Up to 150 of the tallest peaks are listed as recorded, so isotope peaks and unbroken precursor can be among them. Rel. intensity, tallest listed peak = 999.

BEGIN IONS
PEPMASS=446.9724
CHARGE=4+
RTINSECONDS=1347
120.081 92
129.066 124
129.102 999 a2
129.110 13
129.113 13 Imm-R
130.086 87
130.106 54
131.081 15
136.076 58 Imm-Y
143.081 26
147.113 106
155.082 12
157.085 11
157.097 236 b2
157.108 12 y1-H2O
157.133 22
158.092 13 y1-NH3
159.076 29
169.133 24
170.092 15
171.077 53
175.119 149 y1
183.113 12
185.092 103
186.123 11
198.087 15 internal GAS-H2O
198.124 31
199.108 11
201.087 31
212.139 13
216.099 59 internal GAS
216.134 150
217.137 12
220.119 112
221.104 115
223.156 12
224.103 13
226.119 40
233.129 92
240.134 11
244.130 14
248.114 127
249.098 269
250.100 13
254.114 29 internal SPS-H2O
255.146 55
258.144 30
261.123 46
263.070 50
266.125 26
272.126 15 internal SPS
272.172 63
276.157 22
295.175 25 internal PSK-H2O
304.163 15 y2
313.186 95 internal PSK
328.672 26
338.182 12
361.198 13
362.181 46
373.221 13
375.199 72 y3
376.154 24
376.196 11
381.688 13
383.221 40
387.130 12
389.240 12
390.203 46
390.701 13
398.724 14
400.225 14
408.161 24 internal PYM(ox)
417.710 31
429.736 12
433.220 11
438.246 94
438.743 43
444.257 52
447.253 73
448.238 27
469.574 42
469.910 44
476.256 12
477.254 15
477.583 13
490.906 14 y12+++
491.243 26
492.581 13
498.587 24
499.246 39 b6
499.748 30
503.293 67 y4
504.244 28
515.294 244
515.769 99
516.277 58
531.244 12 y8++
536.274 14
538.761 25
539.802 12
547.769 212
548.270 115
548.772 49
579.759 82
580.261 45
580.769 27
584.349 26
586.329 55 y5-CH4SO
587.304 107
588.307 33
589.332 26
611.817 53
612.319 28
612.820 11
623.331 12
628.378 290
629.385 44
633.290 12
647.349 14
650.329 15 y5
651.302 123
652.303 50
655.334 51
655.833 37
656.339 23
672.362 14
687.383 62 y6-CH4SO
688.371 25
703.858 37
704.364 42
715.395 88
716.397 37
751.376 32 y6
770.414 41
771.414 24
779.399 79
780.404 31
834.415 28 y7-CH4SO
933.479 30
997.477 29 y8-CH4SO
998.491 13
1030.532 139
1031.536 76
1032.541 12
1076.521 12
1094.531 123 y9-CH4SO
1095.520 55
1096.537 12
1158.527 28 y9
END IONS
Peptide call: VGASPSKPYM(ox)TM(ox)KAER (prob. 98%)
Modified residues: oxidation on M10 and oxidation on M12
Elemental formula: C75H125N21O25S2
Calculated monoisotopic mass: 1783.8597 Da
Measured neutral mass: 1783.860 Da

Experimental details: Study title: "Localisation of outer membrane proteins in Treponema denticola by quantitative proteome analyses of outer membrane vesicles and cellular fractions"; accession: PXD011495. Taxon: Treponema denticola ATCC 35405. The sample: strain: ATCC 35405. Digestion of the proteins employed trypsin. Mass spectrometer Q Exactive, fragmentation HCD.